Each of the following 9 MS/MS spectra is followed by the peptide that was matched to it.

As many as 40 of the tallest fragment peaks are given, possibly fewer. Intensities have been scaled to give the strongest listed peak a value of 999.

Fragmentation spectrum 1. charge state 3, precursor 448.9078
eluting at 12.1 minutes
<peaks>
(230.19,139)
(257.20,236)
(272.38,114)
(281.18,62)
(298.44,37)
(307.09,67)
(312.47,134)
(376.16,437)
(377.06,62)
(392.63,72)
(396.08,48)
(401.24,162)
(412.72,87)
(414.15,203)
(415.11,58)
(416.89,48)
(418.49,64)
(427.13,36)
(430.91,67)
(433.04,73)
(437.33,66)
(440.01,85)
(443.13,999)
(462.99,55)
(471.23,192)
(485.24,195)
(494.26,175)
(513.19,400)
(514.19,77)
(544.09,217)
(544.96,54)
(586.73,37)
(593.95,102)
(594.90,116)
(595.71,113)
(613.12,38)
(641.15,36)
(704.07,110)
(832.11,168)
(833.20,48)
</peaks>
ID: [TMT6plex]-ANEC[Carbamidomethyl]QHK[TMT6plex] (confidence 95%)
Mods: a TMT 6/10/11-plex tag on the N-terminus, carbamidomethylation on C4 and a TMT 6/10/11-plex tag on K7
Monoisotopic mass: 1343.7022 Da
Share of listed intensity explained: 59%
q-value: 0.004
What each peak is: 257.20 y2 2+; 376.16 y1; 377.06 y1 iso1; 401.24 y4 2+; 415.11 b2; 443.13 precursor-H2O 3+; 485.24 b6 2+; 513.19 y2; 514.19 y2 iso1; 544.09 b3; 544.96 b3 iso1; 641.15 y3; 704.07 b4; 832.11 b5; 833.20 b5 iso1

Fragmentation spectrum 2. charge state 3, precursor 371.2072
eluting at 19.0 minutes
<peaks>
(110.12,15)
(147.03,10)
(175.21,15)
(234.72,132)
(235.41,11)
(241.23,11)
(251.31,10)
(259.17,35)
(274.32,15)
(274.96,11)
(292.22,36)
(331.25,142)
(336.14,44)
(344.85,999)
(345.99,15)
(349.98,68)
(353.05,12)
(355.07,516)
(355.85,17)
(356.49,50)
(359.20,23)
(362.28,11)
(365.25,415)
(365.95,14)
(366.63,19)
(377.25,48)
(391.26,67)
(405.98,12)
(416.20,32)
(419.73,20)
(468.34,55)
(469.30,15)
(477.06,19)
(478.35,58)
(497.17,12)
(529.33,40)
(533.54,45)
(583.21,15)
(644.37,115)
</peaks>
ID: [TMT6plex]-EGIDHGVR (confidence 99%)
Mods: a TMT 6/10/11-plex tag on the N-terminus
Monoisotopic mass: 1110.5985 Da
Share of listed intensity explained: 36%
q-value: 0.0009
What each peak is: 234.72 y4 2+; 292.22 y5 2+; 331.25 y3; 359.20 b1; 365.25 precursor-H2O 3+; 377.25 y7 2+; 391.26 b5 2+; 416.20 b2; 419.73 b6 2+; 468.34 y4; 469.30 y4 iso1; 529.33 b3; 644.37 b4

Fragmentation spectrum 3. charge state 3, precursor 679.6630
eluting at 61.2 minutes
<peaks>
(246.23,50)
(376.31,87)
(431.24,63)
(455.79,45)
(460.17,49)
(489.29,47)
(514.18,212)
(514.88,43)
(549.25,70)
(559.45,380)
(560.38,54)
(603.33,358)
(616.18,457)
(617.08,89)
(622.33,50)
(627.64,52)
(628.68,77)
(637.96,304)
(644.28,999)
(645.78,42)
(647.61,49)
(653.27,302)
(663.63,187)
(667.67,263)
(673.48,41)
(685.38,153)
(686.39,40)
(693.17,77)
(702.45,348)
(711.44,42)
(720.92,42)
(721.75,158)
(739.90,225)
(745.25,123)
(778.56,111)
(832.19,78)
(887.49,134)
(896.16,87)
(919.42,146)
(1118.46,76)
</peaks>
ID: [TMT6plex]-NLEVSSC[Carbamidomethyl]VSSEGPSEAR (confidence 90%)
Mods: a TMT 6/10/11-plex tag on the N-terminus and carbamidomethylation on C7
Monoisotopic mass: 2035.9683 Da
Share of listed intensity explained: 54%
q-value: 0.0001
What each peak is: 246.23 y2; 460.17 y9 2+; 559.45 y5 or b8 2+; 603.33 b9 2+; 616.18 y6; 617.08 y6 iso1; 637.96 b10-H2O 2+; 667.67 y13-H2O 2+; 685.38 b4; 686.39 b4 iso1; 702.45 b11-H2O 2+; 711.44 b11 2+; 739.90 b12 2+; 745.25 y7; 887.49 b15-H2O 2+; 896.16 b15 2+; 919.42 y9; 1118.46 b8

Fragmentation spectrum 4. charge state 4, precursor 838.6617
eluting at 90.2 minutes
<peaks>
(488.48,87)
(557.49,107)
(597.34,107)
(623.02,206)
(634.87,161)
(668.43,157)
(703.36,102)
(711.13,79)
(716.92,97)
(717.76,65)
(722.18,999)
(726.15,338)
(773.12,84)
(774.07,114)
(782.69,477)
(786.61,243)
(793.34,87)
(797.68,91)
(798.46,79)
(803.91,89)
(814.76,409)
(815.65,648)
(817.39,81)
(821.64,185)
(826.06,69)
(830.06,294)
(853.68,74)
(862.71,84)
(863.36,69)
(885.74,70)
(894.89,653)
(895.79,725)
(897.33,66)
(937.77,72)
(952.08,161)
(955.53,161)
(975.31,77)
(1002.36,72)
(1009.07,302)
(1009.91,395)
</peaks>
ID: [TMT6plex]-AC[Carbamidomethyl]IENGTSC[Carbamidomethyl]IDIC[Carbamidomethyl]GEPQFLELMHAK[TMT6plex] (confidence 90%)
Mods: a TMT 6/10/11-plex tag on the N-terminus, carbamidomethylation on C2, carbamidomethylation on C9, carbamidomethylation on C13 and a TMT 6/10/11-plex tag on K25
Monoisotopic mass: 3350.6173 Da
Share of listed intensity explained: 47%
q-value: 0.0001
What each peak is: 597.34 y13 3+; 634.87 y14 3+; 703.36 b4; 722.18 y10 2+; 782.69 b12 2+; 786.61 y11 2+; 793.34 y18 3+; 814.76 y12 2+; 817.39 b5; 862.71 b13 2+; 894.89 y13 2+; 955.53 b15 2+; 975.31 b7; 1009.07 y15 2+

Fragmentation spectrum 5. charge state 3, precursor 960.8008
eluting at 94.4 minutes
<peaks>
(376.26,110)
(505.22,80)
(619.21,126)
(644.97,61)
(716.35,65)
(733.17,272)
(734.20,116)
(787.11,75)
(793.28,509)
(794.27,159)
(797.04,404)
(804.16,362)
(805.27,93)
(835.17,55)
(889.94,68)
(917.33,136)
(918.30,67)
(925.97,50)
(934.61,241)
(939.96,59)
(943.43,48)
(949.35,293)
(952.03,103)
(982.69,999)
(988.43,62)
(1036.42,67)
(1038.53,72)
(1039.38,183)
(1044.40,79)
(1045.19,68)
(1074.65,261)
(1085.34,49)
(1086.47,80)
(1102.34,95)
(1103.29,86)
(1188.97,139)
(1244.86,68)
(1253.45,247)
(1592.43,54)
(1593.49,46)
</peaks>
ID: [TMT6plex]-YGDEVPGAEMENAWNALANNEK[TMT6plex] (confidence 99%)
Mods: a TMT 6/10/11-plex tag on the N-terminus and a TMT 6/10/11-plex tag on K22
Monoisotopic mass: 2879.3802 Da
Share of listed intensity explained: 77%
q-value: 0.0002
What each peak is: 376.26 y1; 505.22 y2; 619.21 y3; 644.97 y9 2+; 716.35 y4-NH3; 733.17 y4; 734.20 y4 iso1; 793.28 b5; 794.27 b5 iso1; 797.04 b13 2+; 804.16 y5; 805.27 y5 iso1; 889.94 b14 2+; 917.33 y6; 918.30 y6 iso1; 982.69 b16 2+; 988.43 y7; 1039.38 b17 2+; 1044.40 y17 2+; 1074.65 b18 2+; 1102.34 y8; 1188.97 b20 2+; 1253.45 b21 2+; 1592.43 b13; 1593.49 b13 iso1

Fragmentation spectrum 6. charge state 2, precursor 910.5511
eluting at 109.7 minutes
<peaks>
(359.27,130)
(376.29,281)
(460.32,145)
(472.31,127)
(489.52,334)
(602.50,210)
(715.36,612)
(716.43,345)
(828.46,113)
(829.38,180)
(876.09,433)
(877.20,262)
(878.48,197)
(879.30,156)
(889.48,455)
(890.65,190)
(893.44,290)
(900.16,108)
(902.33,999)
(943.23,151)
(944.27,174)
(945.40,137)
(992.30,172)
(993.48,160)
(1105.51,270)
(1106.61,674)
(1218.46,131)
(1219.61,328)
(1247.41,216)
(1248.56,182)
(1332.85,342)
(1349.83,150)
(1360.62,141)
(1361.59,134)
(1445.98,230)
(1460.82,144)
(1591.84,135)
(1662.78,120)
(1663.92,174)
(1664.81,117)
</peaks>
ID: [TMT6plex]-EIQDNYLLIIK[TMT6plex] (confidence 99%)
Mods: a TMT 6/10/11-plex tag on the N-terminus and a TMT 6/10/11-plex tag on K11
Monoisotopic mass: 1819.0861 Da
Share of listed intensity explained: 36%
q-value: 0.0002
What each peak is: 359.27 b1; 376.29 y1; 472.31 b2; 489.52 y2; 602.50 y3; 715.36 b4 or y4; 828.46 y5; 829.38 b5; 902.33 precursor-NH3 2+; 992.30 b6; 1105.51 b7; 1218.46 b8

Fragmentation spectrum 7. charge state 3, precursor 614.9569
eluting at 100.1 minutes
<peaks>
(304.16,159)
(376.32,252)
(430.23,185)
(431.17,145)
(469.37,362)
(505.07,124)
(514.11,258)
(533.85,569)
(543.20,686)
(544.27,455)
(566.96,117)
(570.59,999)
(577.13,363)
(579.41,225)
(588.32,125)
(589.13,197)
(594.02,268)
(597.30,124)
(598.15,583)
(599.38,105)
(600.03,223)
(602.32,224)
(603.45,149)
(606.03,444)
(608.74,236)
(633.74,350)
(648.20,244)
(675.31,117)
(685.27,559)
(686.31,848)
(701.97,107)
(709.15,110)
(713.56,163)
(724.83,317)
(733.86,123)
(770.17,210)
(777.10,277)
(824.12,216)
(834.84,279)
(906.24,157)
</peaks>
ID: [TMT6plex]-FDSMNLEEAC[Carbamidomethyl]LER (confidence 99%)
Mods: a TMT 6/10/11-plex tag on the N-terminus and carbamidomethylation on C10
Monoisotopic mass: 1841.8491 Da
Share of listed intensity explained: 36%
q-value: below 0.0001
What each peak is: 304.16 y2; 469.37 b6 2+; 533.85 b7 2+; 577.13 y4; 589.13 b8-H2O 2+; 598.15 b8 2+; 633.74 b9 2+; 648.20 y5; 713.56 b10 2+; 733.86 y12 2+; 770.17 b11 2+; 777.10 y6; 824.12 b5; 834.84 b12 2+; 906.24 y7

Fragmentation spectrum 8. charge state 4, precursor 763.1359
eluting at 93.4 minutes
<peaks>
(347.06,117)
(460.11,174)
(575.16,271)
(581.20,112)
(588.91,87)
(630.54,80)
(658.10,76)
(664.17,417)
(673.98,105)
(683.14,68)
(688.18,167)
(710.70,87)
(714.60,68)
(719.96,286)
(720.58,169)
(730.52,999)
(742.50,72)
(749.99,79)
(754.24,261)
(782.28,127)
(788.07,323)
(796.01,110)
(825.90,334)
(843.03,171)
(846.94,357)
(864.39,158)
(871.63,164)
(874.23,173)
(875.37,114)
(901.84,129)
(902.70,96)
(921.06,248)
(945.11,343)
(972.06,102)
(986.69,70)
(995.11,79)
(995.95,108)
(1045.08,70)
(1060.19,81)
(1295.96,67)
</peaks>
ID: [TMT6plex]-DNIRQEPYTLPQGFTWDALDLGDR (confidence 99%)
Mods: a TMT 6/10/11-plex tag on the N-terminus
Monoisotopic mass: 3048.5144 Da
Share of listed intensity explained: 47%
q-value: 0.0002
What each peak is: 347.06 y3; 460.11 y4; 575.16 y5; 581.20 y10 2+; 673.98 b9 2+; 683.14 y12 2+; 688.18 y6; 730.52 b10 2+; 796.01 y14 2+; 843.03 b12 2+; 864.39 y22 3+; 871.63 b13 2+; 874.23 y8; 875.37 y8 iso1; 945.11 b14 2+; 995.95 b15 2+

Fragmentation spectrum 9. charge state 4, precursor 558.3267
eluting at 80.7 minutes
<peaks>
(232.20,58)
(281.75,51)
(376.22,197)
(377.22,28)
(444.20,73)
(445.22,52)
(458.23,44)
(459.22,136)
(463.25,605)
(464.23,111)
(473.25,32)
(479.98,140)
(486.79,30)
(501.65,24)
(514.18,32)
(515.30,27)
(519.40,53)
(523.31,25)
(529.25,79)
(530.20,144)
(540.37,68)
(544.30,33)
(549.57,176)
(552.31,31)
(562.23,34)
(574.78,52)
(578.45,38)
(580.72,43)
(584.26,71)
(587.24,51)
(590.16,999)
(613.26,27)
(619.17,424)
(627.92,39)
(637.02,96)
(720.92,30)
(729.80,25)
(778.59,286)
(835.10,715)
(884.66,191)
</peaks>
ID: [TMT6plex]-TLISENAVFHVDLVSK[TMT6plex] (confidence 99%)
Mods: a TMT 6/10/11-plex tag on the N-terminus and a TMT 6/10/11-plex tag on K16
Monoisotopic mass: 2229.2775 Da
Share of listed intensity explained: 50%
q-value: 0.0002
What each peak is: 232.20 y2 2+; 281.75 y3 2+; 376.22 y1; 377.22 y1 iso1; 444.20 b2; 463.25 y2; 464.23 y2 iso1; 479.98 b7 2+; 544.30 y3-H2O; 562.23 y3; 587.24 y8 2+; 637.02 y9 2+; 778.59 b12 2+; 835.10 b13 2+; 884.66 b14 2+

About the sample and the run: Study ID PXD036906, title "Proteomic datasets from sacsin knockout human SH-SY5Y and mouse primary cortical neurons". The origin of the sample is Mus musculus. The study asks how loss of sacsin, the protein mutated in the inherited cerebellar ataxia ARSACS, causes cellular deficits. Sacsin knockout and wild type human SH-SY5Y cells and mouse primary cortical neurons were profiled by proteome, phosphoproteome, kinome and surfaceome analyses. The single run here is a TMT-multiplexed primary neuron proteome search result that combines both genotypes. Proteolysis was carried out with trypsin. Acquired with CID fragmentation. The fragment scans are low resolution (about ±0.5 m/z).